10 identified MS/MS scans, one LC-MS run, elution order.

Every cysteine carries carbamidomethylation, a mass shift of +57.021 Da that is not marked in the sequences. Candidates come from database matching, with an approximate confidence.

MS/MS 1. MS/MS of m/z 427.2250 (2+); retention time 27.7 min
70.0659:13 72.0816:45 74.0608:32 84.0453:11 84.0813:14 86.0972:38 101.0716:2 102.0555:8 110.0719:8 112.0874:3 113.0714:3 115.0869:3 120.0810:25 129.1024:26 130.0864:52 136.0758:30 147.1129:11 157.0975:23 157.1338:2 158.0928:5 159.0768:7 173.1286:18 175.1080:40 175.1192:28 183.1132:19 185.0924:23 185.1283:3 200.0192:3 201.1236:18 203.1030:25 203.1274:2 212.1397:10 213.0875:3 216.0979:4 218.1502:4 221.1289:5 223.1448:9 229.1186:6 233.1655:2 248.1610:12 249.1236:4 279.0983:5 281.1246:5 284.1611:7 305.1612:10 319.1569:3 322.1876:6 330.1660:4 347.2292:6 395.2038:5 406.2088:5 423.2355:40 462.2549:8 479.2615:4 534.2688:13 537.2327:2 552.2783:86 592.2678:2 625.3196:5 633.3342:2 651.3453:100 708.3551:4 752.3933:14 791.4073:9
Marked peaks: 175.1192 is y1 +R | 322.1876 is y2 +F | 423.2355 is y3 +T | 552.2783 is y4 +E | 651.3453 is y5 +V | 752.3933 is y6 +T | 203.1030 is b2 +TT | 158.0928 is y1-NH3 | 305.1612 is y2-NH3 | 406.2088 is y3-NH3 | 534.2688 is y4-H2O | 633.3342 is y5-H2O | 185.0924 is b2-H2O | 284.1611 is b3-H2O | 74.0608 is a1 | 175.1080 is a2 | 173.1286 is internal TV-CO | 183.1132 is internal TV-H2O | 201.1236 is internal TV | 221.1289 is internal TF-CO | 229.1186 is internal VE | 249.1236 is internal TF | 330.1660 is internal TVE | 72.0816 is Imm-V | 84.0453 is Imm-E-H2O | 102.0555 is Imm-E | 112.0874 is Imm-R-NH3 | 120.0810 is Imm-F
Sequence: TTVETFR
Confidence: very high, 99%
Modified residues: none; Calculated mass: 852.4341 Da; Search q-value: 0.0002

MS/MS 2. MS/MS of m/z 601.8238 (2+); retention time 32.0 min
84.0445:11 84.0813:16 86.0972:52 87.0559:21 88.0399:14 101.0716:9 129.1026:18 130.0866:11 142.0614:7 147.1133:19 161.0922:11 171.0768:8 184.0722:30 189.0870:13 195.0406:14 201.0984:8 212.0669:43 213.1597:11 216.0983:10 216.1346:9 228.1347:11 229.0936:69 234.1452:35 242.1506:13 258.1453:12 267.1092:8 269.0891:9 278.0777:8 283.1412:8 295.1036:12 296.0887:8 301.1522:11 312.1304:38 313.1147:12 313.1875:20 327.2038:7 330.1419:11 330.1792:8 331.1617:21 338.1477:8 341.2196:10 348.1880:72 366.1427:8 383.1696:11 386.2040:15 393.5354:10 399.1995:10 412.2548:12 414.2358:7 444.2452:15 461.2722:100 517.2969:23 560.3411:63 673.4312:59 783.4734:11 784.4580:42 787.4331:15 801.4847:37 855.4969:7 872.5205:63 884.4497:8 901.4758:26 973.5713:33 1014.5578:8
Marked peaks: 147.1133 is y1 +K | 517.2969 is y4 +LEQ | 787.4331 is y7 +NGV | 901.4758 is y8 +N | 1014.5578 is y9 +L | 189.0870 is b2 +TS | 129.1026 is y1-H2O | 130.0866 is y1-NH3 | 258.1453 is y2-NH3 | 386.2040 is y3-H2O | 884.4497 is y8-NH3 | 171.0768 is b2-H2O | 161.0922 is a2 | 84.0445 is Imm-E-H2O | 84.0813 is Imm-K-NH3 | 86.0972 is Imm-L/I | 87.0559 is Imm-N | 101.0716 is Imm-Q
Sequence: TSLNNGVLEQK
Confidence: very high, 99%
Modified residues: none; Calculated mass: 1201.6303 Da; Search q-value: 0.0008
Another precursor seems to contribute: NNTAQLVINSK [z=2] - 229.0936 is b2 | 234.1452 is y2 | 330.1419 is b3 | 348.1880 is y3 | 461.2722 is y4 | 560.3411 is y5 | 801.4847 is y7 | 872.5205 is y8 | 973.5713 is y9

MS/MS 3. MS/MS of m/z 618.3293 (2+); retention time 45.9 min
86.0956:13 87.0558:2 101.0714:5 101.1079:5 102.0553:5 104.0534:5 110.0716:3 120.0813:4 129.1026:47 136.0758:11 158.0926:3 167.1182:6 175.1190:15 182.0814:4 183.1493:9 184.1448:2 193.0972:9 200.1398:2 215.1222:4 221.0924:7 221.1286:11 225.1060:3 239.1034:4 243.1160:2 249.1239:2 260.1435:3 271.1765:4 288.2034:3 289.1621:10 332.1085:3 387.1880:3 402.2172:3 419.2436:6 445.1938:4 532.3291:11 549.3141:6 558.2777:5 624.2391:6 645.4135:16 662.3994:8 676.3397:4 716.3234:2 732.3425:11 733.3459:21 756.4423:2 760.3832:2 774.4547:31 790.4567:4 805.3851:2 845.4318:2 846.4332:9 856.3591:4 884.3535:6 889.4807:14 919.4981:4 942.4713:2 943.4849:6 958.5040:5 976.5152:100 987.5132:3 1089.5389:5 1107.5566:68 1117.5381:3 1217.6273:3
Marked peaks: 175.1190 is y1 +R | 288.2034 is y2 +L | 419.2436 is y3 +M | 532.3291 is y4 +I | 645.4135 is y5 +I | 774.4547 is y6 +E | 889.4807 is y7 +D | 976.5152 is y8 +S | 1107.5566 is y9 +M | 260.1435 is b2 +KM | 158.0926 is y1-NH3 | 271.1765 is y2-NH3 | 402.2172 is y3-NH3 | 756.4423 is y6-H2O | 958.5040 is y8-H2O | 1089.5389 is y9-H2O | 243.1160 is b2-NH3 | 101.1079 is a1 | 332.1085 is internal SDE | 445.1938 is internal SDEI | 86.0956 is Imm-L/I | 102.0553 is Imm-E | 104.0534 is Imm-M
Sequence: KMSDEIIMLR
Confidence: very high, 99%
Modified residues: none; Calculated mass: 1234.6414 Da; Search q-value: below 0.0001

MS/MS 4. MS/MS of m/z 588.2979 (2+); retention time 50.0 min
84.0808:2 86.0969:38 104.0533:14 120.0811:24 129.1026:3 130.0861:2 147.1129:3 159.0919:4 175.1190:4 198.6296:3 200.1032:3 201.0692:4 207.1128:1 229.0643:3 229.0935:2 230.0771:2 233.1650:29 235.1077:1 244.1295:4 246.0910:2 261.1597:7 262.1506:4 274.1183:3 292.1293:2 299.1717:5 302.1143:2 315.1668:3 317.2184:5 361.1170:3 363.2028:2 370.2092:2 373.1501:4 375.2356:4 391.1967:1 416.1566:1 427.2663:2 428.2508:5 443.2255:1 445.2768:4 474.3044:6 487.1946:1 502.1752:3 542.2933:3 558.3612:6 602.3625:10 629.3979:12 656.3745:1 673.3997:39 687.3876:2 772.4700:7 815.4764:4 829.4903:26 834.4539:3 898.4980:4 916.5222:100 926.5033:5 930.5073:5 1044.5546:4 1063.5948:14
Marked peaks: 147.1129 is y1 +K | 317.2184 is y3 +GI | 445.2768 is y4 +Q | 558.3612 is y5 +I | 629.3979 is y6 +A | 815.4764 is y7 +W | 930.5073 is y8 +D | 1044.5546 is y9 +N | 246.0910 is b2 +MN | 361.1170 is b3 +D | 129.1026 is y1-H2O | 130.0861 is y1-NH3 | 427.2663 is y4-H2O | 428.2508 is y4-NH3 | 229.0643 is b2-NH3 | 299.1717 is internal IQG | 370.2092 is internal AIQG | 373.1501 is internal DWA | 416.1566 is internal NDW | 487.1946 is internal NDWA | 84.0808 is Imm-K-NH3 | 86.0969 is Imm-L/I | 104.0533 is Imm-M | 159.0919 is Imm-W
Sequence: MNDWAIQGIK
Confidence: very high, 99%
Modified residues: none; Calculated mass: 1174.5805 Da; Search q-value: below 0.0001
Another precursor seems to contribute: IFSGVAQVISR [z=2] - 175.1190 is y1 | 261.1597 is b2 | 262.1506 is y2 | 375.2356 is y3 | 474.3044 is y4 | 602.3625 is y5 | 673.3997 is y6 | 772.4700 is y7 | 829.4903 is y8 | 916.5222 is y9 | 1063.5948 is y10

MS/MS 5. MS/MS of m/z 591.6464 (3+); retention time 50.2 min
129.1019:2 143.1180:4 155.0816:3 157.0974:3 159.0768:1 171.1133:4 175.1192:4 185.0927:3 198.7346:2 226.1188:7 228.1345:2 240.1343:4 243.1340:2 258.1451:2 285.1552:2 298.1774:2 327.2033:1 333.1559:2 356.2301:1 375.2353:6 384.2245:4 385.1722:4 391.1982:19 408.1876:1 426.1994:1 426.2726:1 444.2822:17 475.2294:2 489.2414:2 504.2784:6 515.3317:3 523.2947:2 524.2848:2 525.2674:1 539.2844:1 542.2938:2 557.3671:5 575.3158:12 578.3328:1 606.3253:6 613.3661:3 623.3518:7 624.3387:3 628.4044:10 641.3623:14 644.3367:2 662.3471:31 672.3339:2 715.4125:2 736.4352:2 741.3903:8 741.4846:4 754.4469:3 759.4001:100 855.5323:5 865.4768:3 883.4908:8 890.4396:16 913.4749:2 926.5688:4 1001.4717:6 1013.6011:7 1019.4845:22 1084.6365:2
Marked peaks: 175.1192 is y1 +R | 375.2353 is y3 +LS | 504.2784 is y4 +E | 575.3158 is y5 +A | 662.3471 is y6 +S | 759.4001 is y7 +P | 890.4396 is y8 +M | 1019.4845 is y9 +E | 258.1451 is b2 +EK | 542.2938 is b5 +GLN | 641.3623 is b6 +V | 754.4469 is b7 +I | 883.4908 is b8 +E | 644.3367 is y6-H2O | 741.3903 is y7-H2O | 1001.4717 is y9-H2O | 240.1343 is b2-H2O | 524.2848 is b5-H2O | 525.2674 is b5-NH3 | 623.3518 is b6-H2O | 624.3387 is b6-NH3 | 736.4352 is b7-H2O | 865.4768 is b8-H2O | 613.3661 is a6 | 157.0974 is internal PS-CO | 159.0768 is internal SA | 185.0927 is internal PS | 228.1345 is internal LN | 243.1340 is internal IE | 285.1552 is internal GLN | 327.2033 is internal LNV | 384.2245 is internal GLNV | 385.1722 is internal PSAE
Sequence: EKGLNVIEMPSAELSR
Confidence: very high, 99%
Modified residues: none; Calculated mass: 1771.9138 Da; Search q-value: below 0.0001
Another precursor seems to contribute: VASANLALPSLK [z=2] - 171.1133 is b2 | 444.2822 is y4 | 557.3671 is y5 | 628.4044 is y6 | 741.4846 is y7 | 855.5323 is y8 | 926.5688 is y9 | 1013.6011 is y10 | 1084.6365 is y11

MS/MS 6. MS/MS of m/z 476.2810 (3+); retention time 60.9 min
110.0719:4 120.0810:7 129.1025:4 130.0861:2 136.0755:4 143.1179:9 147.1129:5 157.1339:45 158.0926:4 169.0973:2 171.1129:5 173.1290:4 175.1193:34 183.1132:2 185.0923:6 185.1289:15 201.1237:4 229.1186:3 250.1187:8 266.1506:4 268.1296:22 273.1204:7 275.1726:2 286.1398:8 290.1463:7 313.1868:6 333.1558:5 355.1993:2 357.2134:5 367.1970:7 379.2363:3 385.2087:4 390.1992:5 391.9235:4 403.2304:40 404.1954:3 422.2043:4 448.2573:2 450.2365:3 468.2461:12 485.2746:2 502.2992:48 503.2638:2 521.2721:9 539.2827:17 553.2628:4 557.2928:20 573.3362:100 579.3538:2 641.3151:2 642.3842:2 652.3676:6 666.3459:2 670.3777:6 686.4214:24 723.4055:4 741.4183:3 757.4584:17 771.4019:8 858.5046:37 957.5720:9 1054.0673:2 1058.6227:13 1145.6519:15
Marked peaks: 175.1193 is y1 +R | 290.1463 is y2 +D | 403.2304 is y3 +L | 502.2992 is y4 +V | 573.3362 is y5 +A | 686.4214 is y6 +I | 757.4584 is y7 +A | 379.2363 is y7²⁺ | 858.5046 is y8 +T | 957.5720 is y9 +V | 1058.6227 is y10 +T | 1145.6519 is y11 +S | 185.1289 is b2 +AL | 670.3777 is b7 | 741.4183 is b8 +A | 158.0926 is y1-NH3 | 273.1204 is y2-NH3 | 485.2746 is y4-NH3 | 652.3676 is b7-H2O | 723.4055 is b8-H2O | 157.1339 is a2 | 642.3842 is a7 | 143.1179 is internal AV-CO | 171.1129 is internal AV | 173.1290 is internal TV-CO | 183.1132 is internal TV-H2O | 185.0923 is internal PS | 201.1237 is internal TV | 229.1186 is internal LD | 268.1296 is internal PST-H2O | 286.1398 is internal PST | 357.2134 is internal TAIA | 385.2087 is internal PSTV | 557.2928 is internal PSTVTA
Sequence: ALPSTVTAIAVLDR
Confidence: very high, 99%
Modified residues: none; Calculated mass: 1425.8191 Da; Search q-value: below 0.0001

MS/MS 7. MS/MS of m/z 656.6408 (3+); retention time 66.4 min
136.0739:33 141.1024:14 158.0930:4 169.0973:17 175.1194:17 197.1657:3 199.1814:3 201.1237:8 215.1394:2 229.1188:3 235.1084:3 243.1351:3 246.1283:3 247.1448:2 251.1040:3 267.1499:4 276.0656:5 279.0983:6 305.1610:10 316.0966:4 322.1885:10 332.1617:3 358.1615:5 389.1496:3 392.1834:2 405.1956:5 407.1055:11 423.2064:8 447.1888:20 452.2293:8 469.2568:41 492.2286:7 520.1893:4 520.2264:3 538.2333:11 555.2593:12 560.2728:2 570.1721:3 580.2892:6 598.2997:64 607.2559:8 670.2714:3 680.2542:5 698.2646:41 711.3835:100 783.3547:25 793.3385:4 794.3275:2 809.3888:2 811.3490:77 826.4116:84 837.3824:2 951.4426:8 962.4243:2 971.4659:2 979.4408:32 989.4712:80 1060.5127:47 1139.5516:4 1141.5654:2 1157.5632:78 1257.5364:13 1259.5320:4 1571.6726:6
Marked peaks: 175.1194 is y1 +R | 322.1885 is y2 +F | 469.2568 is y3 +F | 598.2997 is y4 +E | 711.3835 is y5 +L | 826.4116 is y6 +D | 989.4712 is y7 +Y | 1060.5127 is y8 +A | 1157.5632 is y9 +P | 423.2064 is b3 +KYM | 538.2333 is b4 +D | 698.2646 is b5 +C | 811.3490 is b6 +L | 979.4408 is b8 +PA | 1257.5364 is b10 +YD | 158.0930 is y1-NH3 | 305.1610 is y2-NH3 | 452.2293 is y3-NH3 | 580.2892 is y4-H2O | 809.3888 is y6-NH3 | 971.4659 is y7-H2O | 1139.5516 is y9-H2O | 405.1956 is b3-H2O | 520.2264 is b4-H2O | 680.2542 is b5-H2O | 793.3385 is b6-H2O | 794.3275 is b6-NH3 | 670.2714 is a5 | 783.3547 is a6 | 951.4426 is a8 | 141.1024 is internal PA-CO | 169.0973 is internal PA | 201.1237 is internal DL-CO | 215.1394 is internal LE-CO | 229.1188 is internal DL | 235.1084 is internal AY | 243.1351 is internal LE | 251.1040 is internal YD-CO | 276.0656 is internal DC | 279.0983 is internal YD | 332.1617 is internal PAY | 358.1615 is internal DLE | 389.1496 is internal DCL | 392.1834 is internal YDL | 407.1055 is internal MDC | 447.1888 is internal PAYD | 520.1893 is internal MDCL | 560.2728 is internal PAYDL | 570.1721 is internal YMDC | 136.0739 is Imm-Y
Sequence: KYMDCLPAYDLEFFR
Confidence: very high, 99%
Modified residues: only the fixed ones; Calculated mass: 1966.8957 Da; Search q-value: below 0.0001

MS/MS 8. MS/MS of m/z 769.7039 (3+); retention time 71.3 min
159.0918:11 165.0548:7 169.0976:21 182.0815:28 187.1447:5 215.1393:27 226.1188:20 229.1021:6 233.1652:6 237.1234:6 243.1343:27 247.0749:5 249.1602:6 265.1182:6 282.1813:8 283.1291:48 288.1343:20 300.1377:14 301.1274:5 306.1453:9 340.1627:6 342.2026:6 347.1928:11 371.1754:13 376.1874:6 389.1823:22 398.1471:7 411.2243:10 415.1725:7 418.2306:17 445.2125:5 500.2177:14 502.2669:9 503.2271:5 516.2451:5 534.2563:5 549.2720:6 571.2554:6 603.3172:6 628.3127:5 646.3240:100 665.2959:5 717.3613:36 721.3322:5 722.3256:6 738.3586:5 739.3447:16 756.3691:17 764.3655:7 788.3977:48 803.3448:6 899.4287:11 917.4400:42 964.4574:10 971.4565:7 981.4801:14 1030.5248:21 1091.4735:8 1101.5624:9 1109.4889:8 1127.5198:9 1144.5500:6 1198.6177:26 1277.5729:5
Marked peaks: 347.1928 is y3 +AEK | 418.2306 is y4 +A | 549.2720 is y5 +M | 646.3240 is y6 +P | 717.3613 is y7 +A | 788.3977 is y8 +A | 917.4400 is y9 +E | 1030.5248 is y10 +I | 1101.5624 is y11 +A | 1198.6177 is y12 +P | 306.1453 is b3 +ASF | 534.2563 is b5 +ID | 665.2959 is b6 +M | 764.3655 is b7 +V | 1109.4889 is b10 +DET | 1277.5729 is b12 +PA | 628.3127 is y6-H2O | 899.4287 is y9-H2O | 288.1343 is b3-H2O | 516.2451 is b5-H2O | 1091.4735 is b10-H2O | 169.0976 is internal PA | 215.1393 is internal IE-CO | 229.1021 is internal PM | 243.1343 is internal IE | 247.0749 is internal DM | 282.1813 is internal PAI | 300.1377 is internal APM | 371.1754 is internal AAPM | 376.1874 is internal FID | 411.2243 is internal PAIE | 500.2177 is internal PMAAE
Sequence: ASFIDMVDETPAIEAAPMAAEK
Confidence: very high, 99%
Modified residues: none; Calculated mass: 2306.0810 Da; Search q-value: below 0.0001

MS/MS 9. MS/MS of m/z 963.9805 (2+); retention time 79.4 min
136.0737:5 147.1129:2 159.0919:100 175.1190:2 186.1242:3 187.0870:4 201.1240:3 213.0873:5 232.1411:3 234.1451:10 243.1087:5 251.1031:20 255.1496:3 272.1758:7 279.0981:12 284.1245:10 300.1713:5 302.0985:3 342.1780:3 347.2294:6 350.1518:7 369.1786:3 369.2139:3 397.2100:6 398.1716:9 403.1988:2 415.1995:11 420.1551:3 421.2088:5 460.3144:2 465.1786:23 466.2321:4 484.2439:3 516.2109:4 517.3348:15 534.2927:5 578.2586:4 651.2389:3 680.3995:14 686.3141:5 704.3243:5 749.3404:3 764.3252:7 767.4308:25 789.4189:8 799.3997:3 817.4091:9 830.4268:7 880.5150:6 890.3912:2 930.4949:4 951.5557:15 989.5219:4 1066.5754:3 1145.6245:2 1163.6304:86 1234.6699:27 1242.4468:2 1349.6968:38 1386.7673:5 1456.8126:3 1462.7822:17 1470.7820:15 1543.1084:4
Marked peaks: 147.1129 is y1 +K | 234.1451 is y2 +S | 347.2294 is y3 +I | 460.3144 is y4 +L | 517.3348 is y5 +G | 680.3995 is y6 +Y | 767.4308 is y7 +S | 880.5150 is y8 +L | 951.5557 is y9 +A | 1066.5754 is y10 +D | 1163.6304 is y11 +P | 1234.6699 is y12 +A | 1349.6968 is y13 +D | 1462.7822 is y14 +L | 279.0981 is b2 +DY | 465.1786 is b3 +W | 578.2586 is b4 +L | 764.3252 is b6 +DA | 1145.6245 is y11-H2O | 251.1031 is a2 | 201.1240 is internal LS | 213.0873 is internal PD | 272.1758 is internal WL-CO | 284.1245 is internal DAP | 300.1713 is internal WL | 350.1518 is internal YW | 397.2100 is internal LDAP | 415.1995 is internal WLD | 421.2088 is internal LSYG | 484.2439 is internal PDALS | 136.0737 is Imm-Y | 159.0919 is Imm-W
Sequence: DYWLDAPDALSYGLISK
Confidence: very high, 99%
Modified residues: none; Calculated mass: 1925.9411 Da; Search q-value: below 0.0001

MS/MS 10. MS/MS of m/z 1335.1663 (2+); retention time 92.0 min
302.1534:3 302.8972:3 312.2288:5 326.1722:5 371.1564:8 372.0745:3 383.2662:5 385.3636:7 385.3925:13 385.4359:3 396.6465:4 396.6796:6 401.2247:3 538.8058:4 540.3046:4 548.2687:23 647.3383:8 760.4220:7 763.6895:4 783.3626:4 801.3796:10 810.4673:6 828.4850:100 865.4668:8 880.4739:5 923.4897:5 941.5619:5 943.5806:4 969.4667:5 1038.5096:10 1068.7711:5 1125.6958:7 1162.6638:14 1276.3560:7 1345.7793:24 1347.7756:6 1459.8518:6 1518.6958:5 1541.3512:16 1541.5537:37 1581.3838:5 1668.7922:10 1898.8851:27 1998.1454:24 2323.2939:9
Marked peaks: 548.2687 is y5 | 647.3383 is y6 +V | 760.4220 is y7 +L | 923.4897 is y8 +Y | 1038.5096 is y9 +D | 1668.7922 is y15 | 1898.8851 is y17 +TE | 312.2288 is b3 +VIV | 383.2662 is b4 +A | 302.1534 is internal VAM
Sequence: VIVAMGSITETAEETVDYLVSQGEK
Confidence: high, 90%
Modified residues: none; Calculated mass: 2668.3153 Da; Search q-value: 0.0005

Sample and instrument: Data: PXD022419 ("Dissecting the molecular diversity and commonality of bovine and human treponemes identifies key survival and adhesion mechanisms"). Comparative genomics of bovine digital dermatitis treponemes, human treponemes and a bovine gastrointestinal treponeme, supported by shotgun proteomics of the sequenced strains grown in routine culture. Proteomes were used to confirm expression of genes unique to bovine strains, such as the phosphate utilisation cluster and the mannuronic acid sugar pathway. The peptides result from digestion with trypsin. Instrument | Q Exactive.